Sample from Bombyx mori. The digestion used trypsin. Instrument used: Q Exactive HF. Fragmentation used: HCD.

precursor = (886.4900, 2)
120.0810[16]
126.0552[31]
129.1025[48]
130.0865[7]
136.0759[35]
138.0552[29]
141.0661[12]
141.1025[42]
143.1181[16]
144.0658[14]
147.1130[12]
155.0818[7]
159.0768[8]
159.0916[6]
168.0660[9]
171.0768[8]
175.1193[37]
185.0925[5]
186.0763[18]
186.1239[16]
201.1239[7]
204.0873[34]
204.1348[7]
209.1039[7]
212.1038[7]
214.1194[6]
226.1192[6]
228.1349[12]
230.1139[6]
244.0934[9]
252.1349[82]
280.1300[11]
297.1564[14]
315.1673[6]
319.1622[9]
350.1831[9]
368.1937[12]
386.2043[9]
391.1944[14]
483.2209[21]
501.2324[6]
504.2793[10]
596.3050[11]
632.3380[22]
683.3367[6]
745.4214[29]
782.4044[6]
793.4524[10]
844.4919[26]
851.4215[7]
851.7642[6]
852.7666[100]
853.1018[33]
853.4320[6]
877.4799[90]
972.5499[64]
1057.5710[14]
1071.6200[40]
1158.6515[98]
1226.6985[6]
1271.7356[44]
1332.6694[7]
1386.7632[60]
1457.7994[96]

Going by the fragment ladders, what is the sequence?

Precursor: m/z 886.4900; charge: 2+; neutral mass: 1770.965 Da.

For the y series, read from the C-terminus and start from water plus a proton (19.018):
y1 175.1193: +156.1015 = R
y3 391.1944: +216.0751 = possibly D + T, or E + S
y4 504.2793: +113.0849 = L/I
y5 632.3380: +128.0587 = Q
y6 745.4214: +113.0834 = L/I
y7 844.4919: +99.0705 = V
y8 972.5499: +128.0580 = Q
y9 1071.6200: +99.0701 = V
y10 1158.6515: +87.0315 = S
y11 1271.7356: +113.0841 = L/I
y12 1386.7632: +115.0276 = D
y13 1457.7994: +71.0362 = A
Gap from the last y ion to MH+: 314.17 = possibly K + W

From a start of one proton (1.007), the b ions read from the N-terminal end:
b2 315.1673: +314.1600 = possibly K + W
b3 386.2043: +71.0370 = A
b4 501.2324: +115.0281 = D

Reading, N- to C-terminus: [gap 314.1600]ADLSVQVLQL[gap 216.0751]R (unresolved stretches are given as masses). Leu and Ile weigh the same, so both are written L.

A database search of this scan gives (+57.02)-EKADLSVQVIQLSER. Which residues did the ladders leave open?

The gap of 314.1600 is (+57.02)-EK, calculated 314.159.
The gap of 216.0751 is SE, calculated 216.075.
Calculated mass 1770.948 Da; observed 1770.965 Da.

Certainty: highly likely
Ions assigned: a1 (159.0768), y1 (175.1193), int(LS) (201.1239), int(VQ) (228.1349), b2-H2O (297.1564), b2 (315.1673), b3-H2O (368.1937), b3 (386.2043), y3 (391.1944), b4-H2O (483.2209), b4 (501.2324), y4 (504.2793), b5-H2O (596.3050), y5 (632.3380), b6-H2O (683.3367), y6 (745.4214), b7-H2O (782.4044), y14^2 (793.4524), y7 (844.4919), p-H2O^2 (877.4799), y8 (972.5499), y9 (1071.6200), y10 (1158.6515), y11 (1271.7356), y12 (1386.7632), y13 (1457.7994)